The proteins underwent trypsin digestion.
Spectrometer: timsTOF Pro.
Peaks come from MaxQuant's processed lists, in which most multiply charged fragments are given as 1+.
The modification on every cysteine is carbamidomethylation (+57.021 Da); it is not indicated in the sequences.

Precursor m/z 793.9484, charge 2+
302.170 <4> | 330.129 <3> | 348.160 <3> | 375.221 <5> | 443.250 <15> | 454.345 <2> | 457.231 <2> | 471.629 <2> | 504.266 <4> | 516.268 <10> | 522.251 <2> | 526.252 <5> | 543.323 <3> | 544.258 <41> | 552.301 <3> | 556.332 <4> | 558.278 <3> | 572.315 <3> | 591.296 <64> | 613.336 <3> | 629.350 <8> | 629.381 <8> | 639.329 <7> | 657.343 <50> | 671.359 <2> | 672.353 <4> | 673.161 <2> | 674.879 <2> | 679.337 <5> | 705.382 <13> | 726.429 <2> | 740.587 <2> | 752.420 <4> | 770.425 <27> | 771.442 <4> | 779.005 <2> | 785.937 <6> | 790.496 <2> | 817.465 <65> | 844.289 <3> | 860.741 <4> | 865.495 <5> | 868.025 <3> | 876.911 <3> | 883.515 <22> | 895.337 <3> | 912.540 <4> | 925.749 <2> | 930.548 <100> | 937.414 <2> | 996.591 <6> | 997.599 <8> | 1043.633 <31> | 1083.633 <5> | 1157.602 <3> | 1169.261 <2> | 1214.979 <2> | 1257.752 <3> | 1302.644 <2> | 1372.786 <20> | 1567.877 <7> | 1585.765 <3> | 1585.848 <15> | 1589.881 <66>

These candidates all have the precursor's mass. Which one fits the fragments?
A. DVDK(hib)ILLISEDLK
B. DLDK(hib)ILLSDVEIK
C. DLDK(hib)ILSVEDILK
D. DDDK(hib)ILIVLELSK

A.

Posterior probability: 0.90
Fragment annotation: b3 at 330.129; y3 at 375.221; int(DK(hib)I) at 443.250; y4 at 504.266; a4 at 516.268; b4-H2O at 526.252; b4 at 544.258; int(DK(hib)IL) at 556.332; y5 at 591.296; a5 at 629.350; y10^2 at 629.381; b5-H2O at 639.329; b5 at 657.343; b6-H2O at 752.420; b6 at 770.425; y7 at 817.465; b7-H2O at 865.495; b7 at 883.515; y8-H2O at 912.540; y8 at 930.548; b8 at 996.591; y9 at 1043.633; b9 at 1083.633; y10 at 1257.752; y11 at 1372.786